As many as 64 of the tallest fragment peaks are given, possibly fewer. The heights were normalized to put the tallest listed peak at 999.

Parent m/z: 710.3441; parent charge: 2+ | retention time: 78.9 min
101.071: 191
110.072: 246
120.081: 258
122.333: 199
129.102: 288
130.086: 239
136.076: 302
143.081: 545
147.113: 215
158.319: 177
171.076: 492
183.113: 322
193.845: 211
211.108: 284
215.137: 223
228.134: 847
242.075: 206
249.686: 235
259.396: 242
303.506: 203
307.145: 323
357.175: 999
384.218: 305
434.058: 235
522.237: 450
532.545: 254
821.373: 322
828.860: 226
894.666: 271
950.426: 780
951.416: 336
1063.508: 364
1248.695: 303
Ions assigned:
m/z 101.07: immonium Q
m/z 129.10: y_1-H2O
m/z 130.09: y_1-NH3
m/z 147.11: y_1
m/z 211.11: b_2-NH3
m/z 228.13: b_2
m/z 307.15: y_2
m/z 357.18: b_3
m/z 522.24: y_4
m/z 821.37: y_7
m/z 950.43: y_8
m/z 1063.51: y_9
Peptide call: LNEIEDALSQC[+57.0215]K
How sure: near certain, 99%
Mass error: +1.8 ppm
Share of listed intensity explained: 48%
Bonds covered: 7 of 11
From protein: Keratin, type II cytoskeletal 1 (Krt1, P04104)
Residues: 452-463
Taxon: Mus musculus

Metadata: In terms of species, the sample is from Mus musculus. Sample conditions: material: retina; genotype: Pde6b rd10 homozygous; health: retinitis pigmentosa model; time: postnatal day 38; setting: dark rearing to postnatal day 28, then cyclic light rearing for 9 days; sex: male. Enzyme: trypsin. The peptide ions were fragmented by HCD; the mass spectrometer was Q Exactive.